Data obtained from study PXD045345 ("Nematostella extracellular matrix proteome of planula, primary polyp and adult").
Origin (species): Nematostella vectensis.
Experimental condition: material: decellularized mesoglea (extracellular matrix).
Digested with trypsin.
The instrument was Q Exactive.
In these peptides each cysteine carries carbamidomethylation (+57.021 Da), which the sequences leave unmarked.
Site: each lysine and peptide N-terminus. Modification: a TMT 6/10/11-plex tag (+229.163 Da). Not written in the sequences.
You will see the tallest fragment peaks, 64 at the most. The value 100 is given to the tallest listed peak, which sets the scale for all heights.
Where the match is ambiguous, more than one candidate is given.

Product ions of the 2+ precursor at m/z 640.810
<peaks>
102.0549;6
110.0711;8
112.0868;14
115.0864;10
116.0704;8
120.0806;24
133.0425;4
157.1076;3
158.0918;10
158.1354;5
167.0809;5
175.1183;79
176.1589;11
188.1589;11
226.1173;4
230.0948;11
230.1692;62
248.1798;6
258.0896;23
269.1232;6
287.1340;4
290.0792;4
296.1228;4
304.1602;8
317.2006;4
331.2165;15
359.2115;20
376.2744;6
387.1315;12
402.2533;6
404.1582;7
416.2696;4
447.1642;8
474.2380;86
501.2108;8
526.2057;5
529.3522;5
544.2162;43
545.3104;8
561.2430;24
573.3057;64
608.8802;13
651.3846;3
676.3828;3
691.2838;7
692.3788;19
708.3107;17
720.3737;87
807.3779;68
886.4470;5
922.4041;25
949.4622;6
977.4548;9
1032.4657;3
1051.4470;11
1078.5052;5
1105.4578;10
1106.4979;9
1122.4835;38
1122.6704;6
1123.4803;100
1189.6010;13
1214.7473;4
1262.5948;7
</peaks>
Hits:
1. EDVFPCER (99%)
Mods: only the fixed ones | Share of listed intensity explained: 70% | Bonds covered: 6 of 7 | Protein's organism: Nematostella vectensis | Neutral mass: 1279.605 Da | Order not shown by the fragments: P5-C6
Fragment assignments:
immonium E	102.05
immonium R-17	112.09
immonium F	120.08
immonium C(cam)	133.04
y1-18	157.11
y1-17	158.09
y1	175.12
internal PC-28	230.09
intact tag	230.17
internal PC	258.09
y2-17	287.13
internal CE	290.08
y2	304.16
a1	331.22
b1	359.21
internal PCE	387.13
y3-17	447.16
b2	474.24
y4-17	544.22
a3	545.31
y4	561.24
b3	573.31
y5-17	691.28
a4	692.38
y5	708.31
b4	720.37
y6	807.38
y7	922.40
a6	949.46
b6	977.45
a7	1078.51
b7	1106.50